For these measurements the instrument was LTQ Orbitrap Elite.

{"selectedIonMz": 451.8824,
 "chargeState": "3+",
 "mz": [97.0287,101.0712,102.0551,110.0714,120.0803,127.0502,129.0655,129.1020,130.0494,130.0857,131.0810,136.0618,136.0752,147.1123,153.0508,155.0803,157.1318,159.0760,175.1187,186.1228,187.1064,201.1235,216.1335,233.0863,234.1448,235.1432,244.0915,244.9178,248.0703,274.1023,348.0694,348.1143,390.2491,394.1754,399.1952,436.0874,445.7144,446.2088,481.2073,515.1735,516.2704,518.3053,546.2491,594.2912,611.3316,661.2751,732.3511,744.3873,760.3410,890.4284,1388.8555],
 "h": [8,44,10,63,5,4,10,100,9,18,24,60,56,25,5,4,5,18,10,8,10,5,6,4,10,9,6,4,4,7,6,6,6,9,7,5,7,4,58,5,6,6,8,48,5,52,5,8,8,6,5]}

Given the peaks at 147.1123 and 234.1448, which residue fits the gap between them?
Here the gap is 87.0325, a match for serine (S) with its residue mass of 87.0320.

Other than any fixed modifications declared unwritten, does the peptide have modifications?
Yes, it bears carbamidomethylation on C11.

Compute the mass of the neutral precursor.
Evaluating 3 × (m/z − 1.00728) gives 1352.625 Da.

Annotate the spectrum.
147.1123 is y1 +K; 234.1448 is y2 +S; 394.1754 is y3 +C(+57.02); 481.2073 is y4 +S; 594.2912 is y5 +I; 186.1228 is b2 +KG; 546.2491 is b6; 661.2751 is b7 +D; 760.3410 is b8 +V; 129.1020 is y1-H2O; 130.0857 is y1-NH3; 216.1335 is y2-H2O; 399.1952 is b5-H2O; 732.3511 is a8; 446.2088 is precursor-NH3+++; 274.1023 is GSE internal; 102.0551 is Imm-E

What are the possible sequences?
{"KGSGSEDVISC(+57.02)SK": 0.99}

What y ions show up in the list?
y1, y2, y3, y4 and y5.

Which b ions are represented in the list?
b2, b6, b7 and b8.

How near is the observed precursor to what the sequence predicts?
The calculated m/z comes out at 451.8820, for an error of +0.9 ppm.

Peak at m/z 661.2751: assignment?
At m/z 661.2751 the ion is b7, which denotes the first 7 residues (KGSGSED), charge 1+.